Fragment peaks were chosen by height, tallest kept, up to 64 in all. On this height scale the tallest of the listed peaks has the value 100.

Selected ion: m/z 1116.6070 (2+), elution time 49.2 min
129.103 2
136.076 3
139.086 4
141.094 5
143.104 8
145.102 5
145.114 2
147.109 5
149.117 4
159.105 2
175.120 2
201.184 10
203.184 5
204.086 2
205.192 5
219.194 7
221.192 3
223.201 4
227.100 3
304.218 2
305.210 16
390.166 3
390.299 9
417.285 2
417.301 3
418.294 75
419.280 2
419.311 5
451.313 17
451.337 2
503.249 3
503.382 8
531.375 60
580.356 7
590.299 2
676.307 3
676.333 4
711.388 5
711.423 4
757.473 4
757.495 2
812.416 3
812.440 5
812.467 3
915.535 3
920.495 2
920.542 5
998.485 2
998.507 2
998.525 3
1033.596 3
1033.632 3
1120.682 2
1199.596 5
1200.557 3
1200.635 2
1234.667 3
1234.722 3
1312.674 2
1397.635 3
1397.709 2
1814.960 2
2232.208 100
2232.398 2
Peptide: [iTRAQ8plex]-ILPEYLSNWTMEK[iTRAQ8plex]
Assignment confidence: firm
Also possible: -
PTMs: an iTRAQ 8-plex tag on the N-terminus and an iTRAQ 8-plex tag on K13
Formula: C89[13C]14H162N22[15N]2O28S
Calculated monoisotopic mass: 2231.2122 Da
Mass error: -5.7 ppm
Intensity explained: 70%
Cleavages seen: 10 of 12
Neutral mass: 2231.199 Da
Residues whose order the peaks leave open: P3-E4, S7-N8
What each peak is:
Imm-Y: 136.076
internal PE: 227.100
intact tag: 305.210
internal PEY: 390.166
a1: 390.299
b1: 418.294
y1: 451.313
internal LPEY: 503.249
a2: 503.382
b2: 531.375
y2: 580.356
y3: 711.388
b4: 757.473
y4: 812.440
b5: 920.542
y5: 998.525
b6: 1033.632
y7: 1199.596
b8: 1234.722
y8: 1312.674
y12: 1814.960
precursor: 2232.208

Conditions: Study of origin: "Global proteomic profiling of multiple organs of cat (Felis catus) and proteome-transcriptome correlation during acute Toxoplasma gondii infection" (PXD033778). Sample organism: Felis catus. Experimental condition: time: 7 days post-infection. The enzyme used for digestion was trypsin. Measured on TripleTOF 5600.